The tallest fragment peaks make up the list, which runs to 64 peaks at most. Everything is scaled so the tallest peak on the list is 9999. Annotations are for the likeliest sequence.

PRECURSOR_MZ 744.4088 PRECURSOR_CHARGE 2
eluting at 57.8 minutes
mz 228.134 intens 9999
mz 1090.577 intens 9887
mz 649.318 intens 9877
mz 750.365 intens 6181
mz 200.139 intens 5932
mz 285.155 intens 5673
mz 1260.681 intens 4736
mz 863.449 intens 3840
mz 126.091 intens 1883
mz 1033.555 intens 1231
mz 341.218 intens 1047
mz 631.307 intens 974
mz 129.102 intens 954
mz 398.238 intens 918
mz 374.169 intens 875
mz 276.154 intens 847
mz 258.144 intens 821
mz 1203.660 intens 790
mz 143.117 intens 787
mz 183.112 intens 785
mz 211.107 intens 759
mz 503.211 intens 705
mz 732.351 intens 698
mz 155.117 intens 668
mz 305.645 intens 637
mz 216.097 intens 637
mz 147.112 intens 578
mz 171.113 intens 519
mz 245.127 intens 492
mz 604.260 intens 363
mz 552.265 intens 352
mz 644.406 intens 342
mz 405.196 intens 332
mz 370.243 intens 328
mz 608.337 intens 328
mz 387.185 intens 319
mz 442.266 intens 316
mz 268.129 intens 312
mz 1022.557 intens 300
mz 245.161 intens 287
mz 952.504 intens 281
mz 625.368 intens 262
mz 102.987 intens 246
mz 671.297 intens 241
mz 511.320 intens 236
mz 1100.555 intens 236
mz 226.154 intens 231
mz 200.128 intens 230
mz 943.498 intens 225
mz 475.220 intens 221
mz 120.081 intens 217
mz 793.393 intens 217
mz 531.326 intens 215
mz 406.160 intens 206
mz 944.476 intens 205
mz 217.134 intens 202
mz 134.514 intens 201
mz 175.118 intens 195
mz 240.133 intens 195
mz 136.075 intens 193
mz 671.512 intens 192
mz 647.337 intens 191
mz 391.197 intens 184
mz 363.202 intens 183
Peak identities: {"b2": 228.134, "y9": 1090.577, "y5": 649.318, "y6": 750.365, "a2": 200.139, "b3": 285.155, "y11": 1260.681, "y7": 863.449, "imm(K(ac)-NH3)": 126.091, "y8": 1033.555, "int. IGK(ac)": 341.218, "y5-H2O": 631.307, "y1-H2O": 129.102, "b4": 398.238, "int. PFE": 374.169, "y2": 276.154, "y2-H2O": 258.144, "y10": 1203.660, "imm(K(ac))": 143.117, "b2-NH3": 211.107, "int. PFEE": 503.211, "y6-H2O": 732.351, "y1": 147.112, "int. LG": 171.113, "int. PF": 245.127, "y4": 552.265, "y3": 405.196, "a4": 370.243, "b6-NH3": 608.337, "y3-H2O": 387.185, "int. GK(ac)IT": 442.266, "b3-NH3": 268.129, "b6": 625.368, "int. TPFE": 475.220, "imm(F)": 120.081, "int. FEE": 406.160, "int. PF-CO": 217.134}
Interpretation: NLGIGK(ac)ITPFEEK
Match probability: 0.99
Molecular formula: C68H110N16O21
Precursor mass error: -0.1 ppm
Protein's organism: Mus musculus
Precursor neutral mass: 1486.803 Da
Residues whose order the peaks leave open: N1-L2

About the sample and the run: Biological source: Mus musculus. The study asks how reduced PABPN1 levels cause muscle wasting by comparing proteome and acetylome of mouse muscles expressing shRNA against PABPN1 with control muscles. Acetylated peptides were enriched with anti-acetyl-lysine beads and analysed alongside total proteomes. The sample: genotype: PABPN1 knockdown (shRNA); extract: acetyl-lysine peptide enrichment. The peptides result from digestion with trypsin. What were the spectra measured on? Q Exactive.